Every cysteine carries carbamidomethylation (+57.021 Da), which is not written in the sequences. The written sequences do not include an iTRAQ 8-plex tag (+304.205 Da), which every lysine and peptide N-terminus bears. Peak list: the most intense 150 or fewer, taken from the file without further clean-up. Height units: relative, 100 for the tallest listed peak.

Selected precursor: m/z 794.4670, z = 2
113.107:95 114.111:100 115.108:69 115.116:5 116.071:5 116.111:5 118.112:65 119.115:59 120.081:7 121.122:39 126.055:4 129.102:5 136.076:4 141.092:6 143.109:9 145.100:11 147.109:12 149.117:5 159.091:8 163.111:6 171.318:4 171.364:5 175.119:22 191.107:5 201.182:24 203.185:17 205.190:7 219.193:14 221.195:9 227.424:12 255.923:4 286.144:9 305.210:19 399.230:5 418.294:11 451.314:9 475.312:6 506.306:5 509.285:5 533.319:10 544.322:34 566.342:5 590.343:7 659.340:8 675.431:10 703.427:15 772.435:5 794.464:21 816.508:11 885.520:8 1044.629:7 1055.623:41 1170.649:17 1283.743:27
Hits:
1. IDGLLIDQIQR - 0.99
Mods: only the fixed ones; Molecular formula: C63[13C]7H122N19[15N]O21; Monoisotopic mass: 1586.9299 Da; Share of listed intensity explained: 71%; Bonds covered: 8 of 10; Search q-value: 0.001; Protein match: Mitochondrial ribosomal protein S22 (MRPS22, A0A452GAM6); Protein positions: 280-290; Precursor neutral mass: 1586.919 Da; Order not fixed by the main ion series: Q8-Q10
What each peak is: y1 175.12, y4 544.32, y5 659.34, y6 772.44, y7 885.52, y9 1055.62, y10 1170.65, b1 418.29, b2 533.32, b3 590.34, b4 703.43, b5 816.51, b7 1044.63, y3-NH3 399.23, a4 675.43, cleaved tag 305.21, reporter ion 113.11, reporter ion 114.11, reporter ion 115.11, reporter ion 115.12, reporter ion 116.11, reporter ion 118.11, reporter ion 119.12, reporter ion 121.12

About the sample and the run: The sample derives from Capra hircus. Experimental condition: strain: Anhui white goat; material: ovary; itraq mix: prepubertal and pubertal ovaries. Digestion was done with trypsin. Analysis was carried out on Q Exactive HF.